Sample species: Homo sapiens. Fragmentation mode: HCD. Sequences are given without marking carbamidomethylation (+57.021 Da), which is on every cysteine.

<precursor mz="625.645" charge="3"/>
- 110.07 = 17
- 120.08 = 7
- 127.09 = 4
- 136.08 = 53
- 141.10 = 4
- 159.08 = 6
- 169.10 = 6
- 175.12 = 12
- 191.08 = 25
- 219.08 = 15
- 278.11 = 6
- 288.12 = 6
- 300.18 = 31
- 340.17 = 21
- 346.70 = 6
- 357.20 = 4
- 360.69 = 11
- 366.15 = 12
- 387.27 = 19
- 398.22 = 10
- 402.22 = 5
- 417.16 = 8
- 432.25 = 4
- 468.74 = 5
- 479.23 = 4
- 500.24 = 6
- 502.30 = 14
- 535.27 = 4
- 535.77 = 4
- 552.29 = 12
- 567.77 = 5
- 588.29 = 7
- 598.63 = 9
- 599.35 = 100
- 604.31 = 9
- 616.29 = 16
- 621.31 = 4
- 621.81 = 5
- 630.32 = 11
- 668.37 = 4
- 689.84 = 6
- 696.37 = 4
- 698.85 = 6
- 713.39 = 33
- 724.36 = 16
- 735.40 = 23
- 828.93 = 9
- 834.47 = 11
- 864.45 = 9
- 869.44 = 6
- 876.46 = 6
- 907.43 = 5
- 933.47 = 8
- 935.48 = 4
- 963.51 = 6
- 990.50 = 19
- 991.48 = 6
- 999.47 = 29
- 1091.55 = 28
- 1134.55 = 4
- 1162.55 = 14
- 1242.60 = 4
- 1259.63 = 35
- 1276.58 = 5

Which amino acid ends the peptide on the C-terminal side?
Arginine, i.e. R.

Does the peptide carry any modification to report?
Yes. On the peptide: oxidation on M1.

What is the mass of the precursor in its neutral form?
The calculation (m/z − 1.00728) × 3 returns 1873.913 Da.

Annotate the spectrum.
175.12 (y1 +R), 387.27 (y3 +LV), 502.30 (y4 +D), 599.35 (y5 +P), 300.18 (y5(2+)), 713.39 (y6 +N), 357.20 (y6(2+)), 876.46 (y7 +Y), 933.47 (y8 +G), 990.50 (y9 +G), 1091.55 (y10 +T), 1259.63 (y12 +PA), 630.32 (y12(2+)), 698.85 (y13(2+) +H), 828.93 (y15(2+) +FI), 864.45 (y16(2+) +A), 219.08 (b2 +M(+15.99)A), 366.15 (b3 +F), 479.23 (b4 +I), 616.29 (b5 +H), 999.47 (b10), 500.24 (b10(2+)), 1162.55 (b11 +Y), 1276.58 (b12 +N), 696.37 (y6-NH3), 1242.60 (y12-NH3), 621.31 (y12-H2O(2+)), 621.81 (y12-NH3(2+)), 689.84 (y13-H2O(2+)), 552.29 (b5-CH4SO), 191.08 (a2), 588.29 (a5), 604.31 (parent-CH4SO(3+)), 141.10 (PA-CO internal), 159.08 (TG internal), 169.10 (PA internal), 278.11 (YN internal), 398.22 (FIH internal), 110.07 (immonium H), 120.08 (immonium F), 136.08 (immonium Y)

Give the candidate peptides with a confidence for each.
M(+15.99)AFIHPATGGYNPDLVR (prob. 99%)